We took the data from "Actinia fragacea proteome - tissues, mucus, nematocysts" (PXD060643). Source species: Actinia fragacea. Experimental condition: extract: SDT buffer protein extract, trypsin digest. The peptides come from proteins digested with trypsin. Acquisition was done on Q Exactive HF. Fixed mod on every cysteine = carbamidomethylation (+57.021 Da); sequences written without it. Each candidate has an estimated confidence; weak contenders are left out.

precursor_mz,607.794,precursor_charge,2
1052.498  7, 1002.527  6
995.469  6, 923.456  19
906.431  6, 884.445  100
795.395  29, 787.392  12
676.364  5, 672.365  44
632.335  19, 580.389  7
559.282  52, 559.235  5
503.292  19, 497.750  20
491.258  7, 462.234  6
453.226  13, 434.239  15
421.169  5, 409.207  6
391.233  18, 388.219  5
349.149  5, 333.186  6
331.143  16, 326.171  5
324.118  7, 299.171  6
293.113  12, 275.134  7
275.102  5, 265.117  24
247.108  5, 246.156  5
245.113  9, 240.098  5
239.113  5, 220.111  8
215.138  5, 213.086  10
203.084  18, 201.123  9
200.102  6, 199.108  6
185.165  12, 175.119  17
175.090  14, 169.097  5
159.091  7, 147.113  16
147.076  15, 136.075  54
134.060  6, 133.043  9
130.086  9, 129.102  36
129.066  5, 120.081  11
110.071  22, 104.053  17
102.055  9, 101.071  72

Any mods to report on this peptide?
No reportable modification.

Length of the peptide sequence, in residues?
Length: 11 residues.

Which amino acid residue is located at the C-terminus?
Arginine, symbol R.

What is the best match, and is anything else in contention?
MAQPDIPESAR
Conf.: 0.99
Also possible: n/a

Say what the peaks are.
175.119  y1
246.156  y2
333.186  y3
462.234  y4
559.282  y5
672.365  y6
787.392  y7
884.445  y8
203.084  b2
331.143  b3
995.469  y9-NH3
497.750  y9-H2O²⁺
175.090  a2
326.171  PDI internal
101.071  Imm-Q
102.055  Imm-E
104.053  Imm-M

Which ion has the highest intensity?
It is y8 at m/z 884.445: the last 8 residues (PDIPESAR), charge 1+.